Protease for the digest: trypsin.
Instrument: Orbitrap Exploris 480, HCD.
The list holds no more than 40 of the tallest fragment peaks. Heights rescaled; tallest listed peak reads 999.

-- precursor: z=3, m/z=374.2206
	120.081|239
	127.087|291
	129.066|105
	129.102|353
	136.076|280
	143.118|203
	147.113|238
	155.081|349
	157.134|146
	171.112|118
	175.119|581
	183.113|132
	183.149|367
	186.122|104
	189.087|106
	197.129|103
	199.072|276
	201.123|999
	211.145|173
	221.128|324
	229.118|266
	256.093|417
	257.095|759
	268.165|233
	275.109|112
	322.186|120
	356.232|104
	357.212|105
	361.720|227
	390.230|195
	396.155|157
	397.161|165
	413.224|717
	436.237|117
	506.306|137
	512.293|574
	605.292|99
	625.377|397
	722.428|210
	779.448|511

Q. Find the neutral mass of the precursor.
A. Multiplying (m/z − 1.00728) by 3 gives a neutral mass of 1119.640 Da.

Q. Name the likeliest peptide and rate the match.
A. IDLGPLVTHR (prob. 99%)

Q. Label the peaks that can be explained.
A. y1 (175.12), y3 (413.22), y4 (512.29), y5 (625.38), y6 (722.43), y6^2 (361.72), y7 (779.45), y7^2 (390.23), b2 (229.12), a2 (201.12), internal-GP-CO (127.09), internal-LG-CO (143.12), internal-GP (155.08), internal-LG (171.11), internal-PL-CO (183.15), internal-PL (211.15), internal-LGP (268.17)